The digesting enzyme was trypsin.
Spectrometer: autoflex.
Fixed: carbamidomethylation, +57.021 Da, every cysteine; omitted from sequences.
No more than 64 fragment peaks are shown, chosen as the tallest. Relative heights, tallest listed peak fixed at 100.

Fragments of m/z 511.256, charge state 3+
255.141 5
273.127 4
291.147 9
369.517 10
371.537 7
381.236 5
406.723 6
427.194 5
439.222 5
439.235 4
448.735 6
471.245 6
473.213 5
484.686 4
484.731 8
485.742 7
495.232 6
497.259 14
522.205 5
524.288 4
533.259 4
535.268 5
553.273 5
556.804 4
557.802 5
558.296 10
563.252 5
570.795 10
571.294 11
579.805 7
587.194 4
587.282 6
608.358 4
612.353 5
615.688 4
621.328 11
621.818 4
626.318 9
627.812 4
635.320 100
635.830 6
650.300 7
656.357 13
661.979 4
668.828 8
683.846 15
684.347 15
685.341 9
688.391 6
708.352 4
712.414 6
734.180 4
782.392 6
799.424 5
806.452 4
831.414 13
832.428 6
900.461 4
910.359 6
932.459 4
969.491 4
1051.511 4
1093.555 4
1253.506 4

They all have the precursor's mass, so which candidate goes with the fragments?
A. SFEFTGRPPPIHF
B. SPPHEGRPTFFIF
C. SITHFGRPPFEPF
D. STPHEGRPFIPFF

SITHFGRPPFEPF, candidate C. Looking at matched b and y ions, we get 1 for A, 1 for B, 8 for C and 1 for D.

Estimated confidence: 99%
Peak annotations: {"y9": 1093.555, "b4": 439.235, "b7": 799.424, "b8²⁺": 448.735, "b9²⁺": 497.259, "b10²⁺": 570.795, "b11²⁺": 635.320, "b12²⁺": 683.846, "b7-NH3": 782.392, "b11-H2O²⁺": 626.318, "b10²⁺ isotope": 571.294, "b12²⁺ isotope": 684.347}